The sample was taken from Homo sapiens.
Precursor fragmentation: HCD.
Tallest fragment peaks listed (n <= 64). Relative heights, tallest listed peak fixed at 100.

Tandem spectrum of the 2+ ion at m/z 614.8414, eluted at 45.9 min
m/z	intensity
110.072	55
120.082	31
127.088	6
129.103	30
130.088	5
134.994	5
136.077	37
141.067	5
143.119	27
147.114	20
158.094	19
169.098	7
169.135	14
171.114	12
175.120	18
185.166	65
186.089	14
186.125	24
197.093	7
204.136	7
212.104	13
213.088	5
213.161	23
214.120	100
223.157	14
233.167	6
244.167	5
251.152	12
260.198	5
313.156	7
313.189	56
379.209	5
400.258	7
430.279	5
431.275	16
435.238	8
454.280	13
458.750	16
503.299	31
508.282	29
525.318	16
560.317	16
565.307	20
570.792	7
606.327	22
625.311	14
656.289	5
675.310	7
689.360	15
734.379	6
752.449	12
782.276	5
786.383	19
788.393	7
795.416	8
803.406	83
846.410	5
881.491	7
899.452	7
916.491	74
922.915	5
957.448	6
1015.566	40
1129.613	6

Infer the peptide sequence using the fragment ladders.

Taking the precursor at m/z 614.8414 with its charge of 2+, we get a neutral mass of 1227.668 Da.

y ions read from the C-terminal end; the starting point is water plus a proton (19.018):
y1 147.114: +128.096 = K
y3 431.275: +284.161 = a gap, perhaps Q + R
y4 560.317: +129.042 = E
y5 689.360: +129.043 = E
y6 803.406: +114.046 = N
y7 916.491: +113.085 = L/I
y8 1015.566: +99.075 = V
y9 1129.613: +114.047 = N
Last y -> MH+ (whole peptide): 99.06 = V

b ladder, starting at 1.007 for a proton, read from the N-terminus:
b2 214.120: +213.113 = a gap, perhaps G + R, or N + V
b3 313.189: +99.069 = V

These steps get as far as VNVLNEE{284.161}K, leaving the gaps open. Each L may be isoleucine.

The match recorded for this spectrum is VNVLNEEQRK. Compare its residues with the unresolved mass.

Gap 284.161 -> QR (284.160)
Whole peptide: calculated 1227.657 Da, measured 1227.668.

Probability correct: 0.99
Peak assignments: 129.103 y(1)-H2O | 130.088 y(1)-NH3 | 147.114 y(1) | 185.166 int. VL-CO | 186.125 a(2) | 197.093 b(2)-NH3 | 213.161 int. VL | 214.120 b(2) | 313.189 b(3) | 431.275 y(3) | 458.750 y(7)^2 | 508.282 y(8)^2 | 560.317 y(4) | 565.307 y(9)^2 | 606.327 p-NH3^2 | 689.360 y(5) | 786.383 y(6)-NH3 | 803.406 y(6) | 916.491 y(7) | 1015.566 y(8) | 1129.613 y(9)